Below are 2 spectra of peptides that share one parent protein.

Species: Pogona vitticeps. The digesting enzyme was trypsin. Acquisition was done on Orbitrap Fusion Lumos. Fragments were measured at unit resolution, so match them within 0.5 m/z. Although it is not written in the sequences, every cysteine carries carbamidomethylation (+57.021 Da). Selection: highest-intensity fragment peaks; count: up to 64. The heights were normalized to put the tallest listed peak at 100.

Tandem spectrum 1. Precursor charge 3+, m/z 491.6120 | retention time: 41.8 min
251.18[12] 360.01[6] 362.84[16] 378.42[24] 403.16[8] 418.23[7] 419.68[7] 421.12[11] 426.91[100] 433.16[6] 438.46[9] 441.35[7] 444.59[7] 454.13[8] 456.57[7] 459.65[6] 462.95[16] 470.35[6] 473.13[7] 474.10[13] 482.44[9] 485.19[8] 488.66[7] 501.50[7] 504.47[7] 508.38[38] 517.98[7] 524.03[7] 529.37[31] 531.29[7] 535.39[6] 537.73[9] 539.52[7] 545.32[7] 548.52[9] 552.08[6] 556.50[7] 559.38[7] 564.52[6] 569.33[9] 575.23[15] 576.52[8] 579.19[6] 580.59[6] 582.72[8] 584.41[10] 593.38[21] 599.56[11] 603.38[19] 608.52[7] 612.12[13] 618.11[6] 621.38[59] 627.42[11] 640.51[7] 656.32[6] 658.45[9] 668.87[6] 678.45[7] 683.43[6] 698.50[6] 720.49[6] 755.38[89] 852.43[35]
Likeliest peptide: HLTVGLPPEPREK
Confidence in the match: near certain
Peak labels: b2 (251.18), y6++ (378.42), y7++ (426.91), b5 (508.38), y4 (529.37), b11++ (599.56), y11++ (612.12), b6 (621.38), y5 (658.45), y6 (755.38), y7 (852.43)

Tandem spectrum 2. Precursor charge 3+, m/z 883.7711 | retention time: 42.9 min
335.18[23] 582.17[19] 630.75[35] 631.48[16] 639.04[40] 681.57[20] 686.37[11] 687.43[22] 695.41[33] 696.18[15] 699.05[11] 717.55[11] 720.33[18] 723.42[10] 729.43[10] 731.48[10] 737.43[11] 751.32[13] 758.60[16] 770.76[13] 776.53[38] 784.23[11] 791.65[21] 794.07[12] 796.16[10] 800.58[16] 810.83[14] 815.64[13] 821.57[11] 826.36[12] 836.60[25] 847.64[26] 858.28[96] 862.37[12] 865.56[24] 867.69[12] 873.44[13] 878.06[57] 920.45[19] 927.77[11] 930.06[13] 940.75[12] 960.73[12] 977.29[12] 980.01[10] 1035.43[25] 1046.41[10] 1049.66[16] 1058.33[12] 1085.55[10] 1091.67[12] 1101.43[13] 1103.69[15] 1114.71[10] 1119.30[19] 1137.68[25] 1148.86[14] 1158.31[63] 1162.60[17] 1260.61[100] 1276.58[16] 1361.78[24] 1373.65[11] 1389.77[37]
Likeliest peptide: RGAKPPSPEELNLPKDEAGNVDCR
Confidence in the match: near certain
Peak labels: y2 (335.18), y11++ (630.75), b12++ (639.04), b13-H2O++ (686.37), y12++ (687.43), b13++ (695.41), y6 (720.33), y15++ or b16++ (865.56), parent-H2O+++ (878.06), y8 (920.45), b17++ or y16++ (930.06), y9 (1035.43), b10 (1049.66), b21-H2O++ (1091.67), y20++ (1119.30), b22++ (1158.31), b11 (1162.60), y11 (1260.61), y12 (1373.65), b13 (1389.77)

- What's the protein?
  Phosphorylase b kinase regulatory subunit (PHKA1, A0ABM5EWK5).

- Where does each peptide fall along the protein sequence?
  RGAKPPSPEELNLPKDEAGNVDCR (742-765), HLTVGLPPEPREK (854-866).

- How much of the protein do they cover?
  Out of 1239 residues, 37; that is 3%.